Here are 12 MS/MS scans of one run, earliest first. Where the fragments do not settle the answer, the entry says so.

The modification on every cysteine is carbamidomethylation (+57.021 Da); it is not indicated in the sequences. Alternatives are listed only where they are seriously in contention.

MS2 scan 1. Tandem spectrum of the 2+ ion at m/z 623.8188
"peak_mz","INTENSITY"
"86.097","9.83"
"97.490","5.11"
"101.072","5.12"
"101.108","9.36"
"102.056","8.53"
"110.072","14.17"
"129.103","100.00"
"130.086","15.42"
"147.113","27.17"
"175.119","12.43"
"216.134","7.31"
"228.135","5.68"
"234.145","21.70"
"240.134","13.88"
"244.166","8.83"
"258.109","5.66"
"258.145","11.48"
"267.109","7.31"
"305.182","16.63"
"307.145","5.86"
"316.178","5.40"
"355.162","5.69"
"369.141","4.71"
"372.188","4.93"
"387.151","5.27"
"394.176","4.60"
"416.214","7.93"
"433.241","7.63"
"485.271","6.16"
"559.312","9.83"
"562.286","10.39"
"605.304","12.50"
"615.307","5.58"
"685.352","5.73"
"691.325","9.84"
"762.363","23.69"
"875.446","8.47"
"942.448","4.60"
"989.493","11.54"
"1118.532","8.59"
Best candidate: KESAQEEVAGAK 0.90
Modifications: none
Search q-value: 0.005
What each peak is:
101.07	Q immonium
101.11	a1
102.06	E immonium
129.10	y1-H2O
130.09	y1-NH3
147.11	y1
228.14	int(VAG)
240.13	b2-H2O
258.15	b2
369.14	int(QEE-H2O)
387.15	int(QEE)
416.21	b4
615.31	p-NH3++
685.35	y7-H2O
989.49	y10
1118.53	y11

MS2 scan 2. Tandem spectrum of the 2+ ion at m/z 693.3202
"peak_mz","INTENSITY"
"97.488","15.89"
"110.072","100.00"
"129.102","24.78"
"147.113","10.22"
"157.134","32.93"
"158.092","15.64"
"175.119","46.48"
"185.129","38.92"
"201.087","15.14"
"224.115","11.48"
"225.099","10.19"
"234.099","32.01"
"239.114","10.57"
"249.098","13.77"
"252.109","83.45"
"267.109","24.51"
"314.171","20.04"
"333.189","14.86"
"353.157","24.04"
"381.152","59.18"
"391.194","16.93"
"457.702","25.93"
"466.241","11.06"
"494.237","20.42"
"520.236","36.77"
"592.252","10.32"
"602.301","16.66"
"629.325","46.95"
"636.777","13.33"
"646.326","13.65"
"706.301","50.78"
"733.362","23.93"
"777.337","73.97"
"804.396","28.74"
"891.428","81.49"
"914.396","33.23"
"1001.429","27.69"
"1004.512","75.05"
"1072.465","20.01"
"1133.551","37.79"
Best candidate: LAEASHAADESER 0.99
Modifications: none
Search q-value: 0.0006
What each peak is:
110.07	H immonium
157.13	a2
158.09	y1-NH3
175.12	y1
185.13	b2
201.09	int(AE)
225.10	int(SH)
314.17	b3
391.19	y3
457.70	y8++
520.24	y4
592.25	y11-H2O++
636.78	y12++
706.30	y6
733.36	b8-H2O
777.34	y7
914.40	y8
1001.43	y9
1072.47	y10

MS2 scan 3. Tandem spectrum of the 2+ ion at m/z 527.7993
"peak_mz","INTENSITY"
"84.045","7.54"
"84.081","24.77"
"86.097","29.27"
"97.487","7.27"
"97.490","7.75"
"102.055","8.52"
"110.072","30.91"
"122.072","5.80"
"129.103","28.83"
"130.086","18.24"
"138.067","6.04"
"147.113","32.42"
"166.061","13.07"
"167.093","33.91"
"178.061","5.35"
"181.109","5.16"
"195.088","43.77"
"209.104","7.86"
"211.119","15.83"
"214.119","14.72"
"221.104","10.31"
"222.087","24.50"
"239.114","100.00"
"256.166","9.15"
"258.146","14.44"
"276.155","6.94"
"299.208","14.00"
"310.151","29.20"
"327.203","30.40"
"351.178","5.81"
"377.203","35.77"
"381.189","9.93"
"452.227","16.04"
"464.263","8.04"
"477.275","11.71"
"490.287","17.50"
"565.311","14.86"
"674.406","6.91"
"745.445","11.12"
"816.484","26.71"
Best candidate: THAAAIITEK 0.99
Modifications: none
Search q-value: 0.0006
What each peak is:
84.05	E-H2O immonium
84.08	K-NH3 immonium
86.10	L/I immonium
102.06	E immonium
110.07	H immonium
129.10	y1-H2O
130.09	y1-NH3
147.11	y1
181.11	int(HA-CO)
209.10	int(HA)
211.12	a2
214.12	int(AAA)
221.10	b2-H2O
239.11	b2
256.17	int(AAI)
258.15	y2-H2O
276.16	y2
310.15	b3
327.20	int(AAAI)
351.18	int(HAAA)
377.20	y3
381.19	b4
452.23	b5
477.28	y9++
490.29	y4
565.31	b6
674.41	y6
745.45	y7
816.48	y8

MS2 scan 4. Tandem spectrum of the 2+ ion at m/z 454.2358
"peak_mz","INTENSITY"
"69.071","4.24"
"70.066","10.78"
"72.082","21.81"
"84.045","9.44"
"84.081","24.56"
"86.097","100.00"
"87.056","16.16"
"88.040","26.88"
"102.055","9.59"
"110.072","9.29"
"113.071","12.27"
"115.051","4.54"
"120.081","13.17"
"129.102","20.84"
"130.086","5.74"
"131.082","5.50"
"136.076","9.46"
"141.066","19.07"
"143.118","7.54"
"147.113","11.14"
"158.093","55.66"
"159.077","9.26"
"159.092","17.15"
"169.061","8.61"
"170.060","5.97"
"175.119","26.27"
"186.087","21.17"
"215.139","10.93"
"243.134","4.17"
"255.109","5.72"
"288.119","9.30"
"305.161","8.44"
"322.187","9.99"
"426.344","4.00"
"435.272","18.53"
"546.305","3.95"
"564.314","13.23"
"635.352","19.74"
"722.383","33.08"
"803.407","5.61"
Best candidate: NASAELFR 0.99
Modifications: none
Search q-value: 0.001
What each peak is:
84.05	E-H2O immonium
86.10	L/I immonium
87.06	a1
102.06	E immonium
120.08	F immonium
131.08	int(AS-CO)
141.07	int(AS-H2O)
158.09	a2
159.08	int(AS)
169.06	b2-NH3
175.12	y1
186.09	b2
215.14	int(EL-CO)
243.13	int(EL)
255.11	b3-H2O
288.12	int(SAE)
305.16	y2-NH3
322.19	y2
435.27	y3
546.31	y4-H2O
564.31	y4
635.35	y5
722.38	y6

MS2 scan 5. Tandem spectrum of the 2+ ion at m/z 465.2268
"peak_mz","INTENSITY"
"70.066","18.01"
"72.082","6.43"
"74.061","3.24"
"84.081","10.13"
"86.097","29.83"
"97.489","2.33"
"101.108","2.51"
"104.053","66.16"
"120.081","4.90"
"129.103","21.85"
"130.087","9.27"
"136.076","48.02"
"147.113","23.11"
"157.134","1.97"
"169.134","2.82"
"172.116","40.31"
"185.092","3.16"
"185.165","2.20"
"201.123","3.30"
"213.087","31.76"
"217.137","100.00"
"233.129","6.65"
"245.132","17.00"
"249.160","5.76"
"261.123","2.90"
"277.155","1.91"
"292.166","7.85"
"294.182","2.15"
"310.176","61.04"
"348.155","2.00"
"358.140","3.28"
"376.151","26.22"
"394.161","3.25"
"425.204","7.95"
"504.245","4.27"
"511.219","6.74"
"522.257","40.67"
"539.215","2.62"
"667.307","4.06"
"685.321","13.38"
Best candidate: MLYPDYK 0.99
Modifications: none
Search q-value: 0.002
What each peak is:
70.07	P immonium
84.08	K-NH3 immonium
86.10	L/I immonium
101.11	K immonium
104.05	M immonium
129.10	y1-H2O
130.09	y1-NH3
136.08	Y immonium
147.11	y1
185.09	int(PD-CO)
213.09	int(PD)
217.14	a2
233.13	int(YP-CO)
245.13	b2
249.16	int(LY-CO)
261.12	int(YP)
277.16	int(LY)
292.17	y2-H2O
310.18	y2
376.15	int(YPD)
425.20	y3
504.25	y4-H2O
522.26	y4
539.22	int(YPDY)
667.31	y5-H2O
685.32	y5

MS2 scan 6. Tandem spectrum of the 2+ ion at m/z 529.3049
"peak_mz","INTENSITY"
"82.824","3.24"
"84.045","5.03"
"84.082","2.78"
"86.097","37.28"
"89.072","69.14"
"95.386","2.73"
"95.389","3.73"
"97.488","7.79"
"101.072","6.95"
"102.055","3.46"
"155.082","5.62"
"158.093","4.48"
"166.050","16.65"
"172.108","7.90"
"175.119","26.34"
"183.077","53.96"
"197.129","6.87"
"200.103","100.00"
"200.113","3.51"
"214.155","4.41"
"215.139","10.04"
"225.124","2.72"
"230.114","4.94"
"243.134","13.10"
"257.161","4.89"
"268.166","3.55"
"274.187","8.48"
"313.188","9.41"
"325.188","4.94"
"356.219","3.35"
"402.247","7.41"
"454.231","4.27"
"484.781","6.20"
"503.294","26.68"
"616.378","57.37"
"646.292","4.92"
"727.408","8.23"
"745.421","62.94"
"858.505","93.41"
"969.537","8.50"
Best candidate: AQLELTQVR 0.99
Modifications: none
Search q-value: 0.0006
What each peak is:
84.05	E-H2O immonium
86.10	L/I immonium
101.07	Q immonium
102.06	E immonium
158.09	y1-NH3
172.11	a2
175.12	y1
183.08	b2-NH3
197.13	int(LT-H2O)
200.10	b2
215.14	int(LT)
225.12	int(LE-H2O)
230.11	int(TQ)
243.13	int(LE)
257.16	y2-NH3
274.19	y2
313.19	b3
356.22	int(LEL)
402.25	y3
484.78	y8-H2O++
503.29	y4
616.38	y5
727.41	y6-H2O
745.42	y6
858.51	y7
969.54	y8-NH3

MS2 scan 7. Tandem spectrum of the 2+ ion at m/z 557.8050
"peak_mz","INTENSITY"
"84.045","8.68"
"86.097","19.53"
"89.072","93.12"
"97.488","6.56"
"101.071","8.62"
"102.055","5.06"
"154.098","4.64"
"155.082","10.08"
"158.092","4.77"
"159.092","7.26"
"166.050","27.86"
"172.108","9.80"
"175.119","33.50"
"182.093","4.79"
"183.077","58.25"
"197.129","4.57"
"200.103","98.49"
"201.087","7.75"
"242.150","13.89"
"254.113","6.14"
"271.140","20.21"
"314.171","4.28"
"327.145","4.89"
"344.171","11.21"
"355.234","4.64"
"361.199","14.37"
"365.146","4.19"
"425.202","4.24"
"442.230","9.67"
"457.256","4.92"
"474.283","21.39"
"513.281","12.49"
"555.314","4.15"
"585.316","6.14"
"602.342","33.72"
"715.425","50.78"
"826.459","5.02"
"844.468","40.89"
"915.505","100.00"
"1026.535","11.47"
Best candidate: AQAEIQLWR 0.99
Modifications: none
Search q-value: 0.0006
What each peak is:
84.05	E-H2O immonium
86.10	L/I immonium
101.07	Q immonium
102.06	E immonium
158.09	y1-NH3
159.09	W immonium
172.11	a2
175.12	y1
182.09	b2-H2O
183.08	b2-NH3
200.10	b2
201.09	int(AE)
242.15	int(IQ)
254.11	b3-NH3
271.14	b3
314.17	int(AEI)
344.17	y2-NH3
355.23	int(IQL)
361.20	y2
442.23	int(QAEI)
457.26	y3-NH3
474.28	y3
513.28	y8-H2O++
585.32	y4-NH3
602.34	y4
715.43	y5
826.46	y6-H2O
844.47	y6
915.51	y7
1026.54	y8-NH3

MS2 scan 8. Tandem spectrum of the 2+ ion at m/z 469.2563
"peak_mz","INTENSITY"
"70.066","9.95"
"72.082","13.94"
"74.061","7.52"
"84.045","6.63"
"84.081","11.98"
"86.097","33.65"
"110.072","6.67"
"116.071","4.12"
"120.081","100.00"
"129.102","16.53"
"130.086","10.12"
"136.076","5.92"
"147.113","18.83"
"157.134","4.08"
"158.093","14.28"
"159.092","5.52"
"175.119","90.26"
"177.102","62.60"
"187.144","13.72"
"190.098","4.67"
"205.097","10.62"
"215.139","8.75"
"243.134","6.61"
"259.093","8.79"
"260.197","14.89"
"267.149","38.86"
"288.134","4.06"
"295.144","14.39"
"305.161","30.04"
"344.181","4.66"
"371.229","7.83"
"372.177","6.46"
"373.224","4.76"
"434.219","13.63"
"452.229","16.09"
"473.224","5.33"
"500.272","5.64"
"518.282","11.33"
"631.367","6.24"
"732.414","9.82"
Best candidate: unassigned

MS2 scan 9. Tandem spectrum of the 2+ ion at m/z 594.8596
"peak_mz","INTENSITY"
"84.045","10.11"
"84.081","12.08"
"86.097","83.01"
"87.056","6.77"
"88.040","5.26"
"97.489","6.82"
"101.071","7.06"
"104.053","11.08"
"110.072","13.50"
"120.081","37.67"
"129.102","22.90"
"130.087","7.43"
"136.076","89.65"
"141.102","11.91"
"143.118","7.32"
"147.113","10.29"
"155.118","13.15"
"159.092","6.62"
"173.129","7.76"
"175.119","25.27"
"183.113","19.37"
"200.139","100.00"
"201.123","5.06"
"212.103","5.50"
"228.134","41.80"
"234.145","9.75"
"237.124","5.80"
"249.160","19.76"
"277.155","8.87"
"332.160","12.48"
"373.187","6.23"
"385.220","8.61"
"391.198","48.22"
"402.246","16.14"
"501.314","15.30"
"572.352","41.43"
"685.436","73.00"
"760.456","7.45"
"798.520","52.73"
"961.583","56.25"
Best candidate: NLYIIAVGGIR 0.98
Modifications: none
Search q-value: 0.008
What each peak is:
86.10	L/I immonium
87.06	a1
136.08	Y immonium
175.12	y1
200.14	a2
228.13	b2
249.16	int(LY-CO)
277.16	int(LY)
373.19	b3-H2O
385.22	y4-NH3
391.20	b3
402.25	y4
501.31	y5
572.35	y6
685.44	y7
798.52	y8
961.58	y9

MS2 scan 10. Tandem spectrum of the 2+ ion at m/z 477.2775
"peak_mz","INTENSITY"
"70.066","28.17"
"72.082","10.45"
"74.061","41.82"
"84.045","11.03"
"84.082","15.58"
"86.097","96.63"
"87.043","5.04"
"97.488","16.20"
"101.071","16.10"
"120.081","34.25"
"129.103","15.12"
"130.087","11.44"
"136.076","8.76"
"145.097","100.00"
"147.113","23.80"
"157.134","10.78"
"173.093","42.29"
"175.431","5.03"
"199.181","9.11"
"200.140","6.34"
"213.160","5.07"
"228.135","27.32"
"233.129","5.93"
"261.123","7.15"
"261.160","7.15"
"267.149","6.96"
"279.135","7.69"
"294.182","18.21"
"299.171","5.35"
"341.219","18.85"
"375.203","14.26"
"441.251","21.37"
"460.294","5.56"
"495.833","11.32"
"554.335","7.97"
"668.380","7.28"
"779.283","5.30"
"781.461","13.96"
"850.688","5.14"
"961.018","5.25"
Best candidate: TALNLFFK 0.95
Modifications: none
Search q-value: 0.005
What each peak is:
74.06	a1
84.08	K-NH3 immonium
86.10	L/I immonium
120.08	F immonium
129.10	y1-H2O
130.09	y1-NH3
145.10	a2
147.11	y1
173.09	b2
200.14	int(LN-CO)
228.14	int(LN)
261.16	int(LF)
294.18	y2
299.17	int(ALN)
341.22	int(LNL)
375.20	int(NLF)
441.25	y3
554.34	y4
668.38	y5
781.46	y6

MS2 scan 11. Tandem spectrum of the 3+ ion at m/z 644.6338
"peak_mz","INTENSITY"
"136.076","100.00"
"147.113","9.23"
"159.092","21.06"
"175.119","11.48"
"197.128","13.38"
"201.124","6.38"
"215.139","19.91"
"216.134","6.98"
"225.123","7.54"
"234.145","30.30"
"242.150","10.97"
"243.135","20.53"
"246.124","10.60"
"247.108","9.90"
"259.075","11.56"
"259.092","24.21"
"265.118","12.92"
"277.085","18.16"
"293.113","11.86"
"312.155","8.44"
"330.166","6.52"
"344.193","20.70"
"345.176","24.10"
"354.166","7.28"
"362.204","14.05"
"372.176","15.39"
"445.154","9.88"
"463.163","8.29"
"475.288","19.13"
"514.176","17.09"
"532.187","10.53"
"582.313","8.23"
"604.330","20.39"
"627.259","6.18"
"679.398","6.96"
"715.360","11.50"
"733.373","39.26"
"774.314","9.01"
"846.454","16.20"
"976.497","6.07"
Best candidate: none found

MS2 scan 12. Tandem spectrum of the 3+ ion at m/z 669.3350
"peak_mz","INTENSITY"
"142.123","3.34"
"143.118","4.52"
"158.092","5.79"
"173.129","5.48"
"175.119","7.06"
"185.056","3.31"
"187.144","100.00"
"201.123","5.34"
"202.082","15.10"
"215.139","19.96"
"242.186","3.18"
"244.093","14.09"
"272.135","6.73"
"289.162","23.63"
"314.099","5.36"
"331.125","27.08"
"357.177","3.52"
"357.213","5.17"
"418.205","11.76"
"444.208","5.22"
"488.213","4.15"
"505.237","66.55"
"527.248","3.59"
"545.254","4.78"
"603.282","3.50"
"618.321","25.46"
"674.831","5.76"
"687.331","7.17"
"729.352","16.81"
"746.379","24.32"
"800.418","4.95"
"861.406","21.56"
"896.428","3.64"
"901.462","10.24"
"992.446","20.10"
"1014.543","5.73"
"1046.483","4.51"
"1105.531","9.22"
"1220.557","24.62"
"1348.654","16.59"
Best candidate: TLSNEIKDIMDQISEGGR 0.99
Modifications: none
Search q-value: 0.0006
What each peak is:
158.09	y1-NH3
173.13	int(LS-CO)
175.12	y1
187.14	a2
201.12	int(LS)
202.08	int(SN)
215.14	b2
242.19	int(IK)
244.09	int(NE)
272.14	y3-NH3
289.16	y3
331.13	int(SNE)
357.18	int(NEI)
357.21	int(IKD)
418.21	y4
444.21	int(LSNE)
488.21	y5-NH3
505.24	y5
527.25	b5-H2O
545.25	b5
618.32	y6
674.83	y12++
729.35	y7-NH3
746.38	y7
861.41	y8
896.43	y16++
901.46	b8
992.45	y9
1014.54	b9
1105.53	y10
1220.56	y11
1348.65	y12

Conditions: Experimental condition: organism: Pleuromamma xiphias; material: whole body (single copepod); setting: open ocean, subtropical Atlantic, plankton tow. The digesting enzyme was trypsin. MS instrument: Q Exactive | fragmentation: HCD.